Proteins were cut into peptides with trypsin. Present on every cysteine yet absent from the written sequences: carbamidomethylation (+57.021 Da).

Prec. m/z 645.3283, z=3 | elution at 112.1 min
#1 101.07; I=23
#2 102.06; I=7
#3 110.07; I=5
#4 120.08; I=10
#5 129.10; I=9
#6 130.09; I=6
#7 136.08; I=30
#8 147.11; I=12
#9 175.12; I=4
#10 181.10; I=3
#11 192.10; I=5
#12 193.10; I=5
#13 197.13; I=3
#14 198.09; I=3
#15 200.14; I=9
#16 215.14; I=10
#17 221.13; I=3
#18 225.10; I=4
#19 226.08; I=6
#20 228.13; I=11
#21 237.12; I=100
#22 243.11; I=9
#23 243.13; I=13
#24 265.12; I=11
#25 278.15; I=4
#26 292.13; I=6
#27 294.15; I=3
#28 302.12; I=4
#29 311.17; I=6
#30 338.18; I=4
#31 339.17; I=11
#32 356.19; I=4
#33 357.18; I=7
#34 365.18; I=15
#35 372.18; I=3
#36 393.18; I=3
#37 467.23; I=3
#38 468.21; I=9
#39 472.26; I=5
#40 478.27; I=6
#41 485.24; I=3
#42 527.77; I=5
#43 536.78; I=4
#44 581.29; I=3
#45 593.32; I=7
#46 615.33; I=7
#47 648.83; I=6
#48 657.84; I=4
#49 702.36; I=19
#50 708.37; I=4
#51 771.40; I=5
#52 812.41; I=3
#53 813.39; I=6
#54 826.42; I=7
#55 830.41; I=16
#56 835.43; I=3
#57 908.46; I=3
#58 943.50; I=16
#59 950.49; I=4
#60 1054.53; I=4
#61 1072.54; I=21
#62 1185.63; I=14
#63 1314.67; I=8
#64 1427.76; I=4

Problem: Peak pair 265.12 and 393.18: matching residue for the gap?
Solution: The peaks are 128.06 apart, matching glutamine (Q) with residue mass 128.06.

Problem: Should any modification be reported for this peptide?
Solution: Negative.

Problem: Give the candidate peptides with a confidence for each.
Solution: TYQNLEIELQSHLSMK, probability 99%

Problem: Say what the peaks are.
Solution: imm. Q at 101.07 | imm. E at 102.06 | imm. H at 110.07 | y1-H2O at 129.10 | y1-NH3 at 130.09 | imm. Y at 136.08 | y1 at 147.11 | int(NL-CO) at 200.14 | int(LE-CO) at 215.14 | int(SH) at 225.10 | int(NL) at 228.13 | a2 at 237.12 | int(QN) at 243.11 | int(LE) at 243.13 | b2 at 265.12 | y2 at 278.15 | int(YQ) at 292.13 | int(SHL) at 338.18 | int(NLE-H2O) at 339.17 | int(QNL) at 356.19 | int(NLE) at 357.18 | y3 at 365.18 | int(EIE) at 372.18 | b3 at 393.18 | y8^2 at 472.26 | y4 at 478.27 | y9-H2O^2 at 527.77 | y9^2 at 536.78 | y10^2 at 593.32 | y11-H2O^2 at 648.83 | y11^2 at 657.84 | y6 at 702.36 | y13^2 at 771.40 | y7-H2O at 812.41 | y7-NH3 at 813.39 | y14-H2O^2 at 826.42 | y7 at 830.41 | y14^2 at 835.43 | y15-NH3^2 at 908.46 | y8 at 943.50 | y9-H2O at 1054.53 | y9 at 1072.54 | y10 at 1185.63 | y11 at 1314.67 | y12 at 1427.76

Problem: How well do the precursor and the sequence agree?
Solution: The m/z should be 645.3278 in theory, so the error is +0.8 ppm.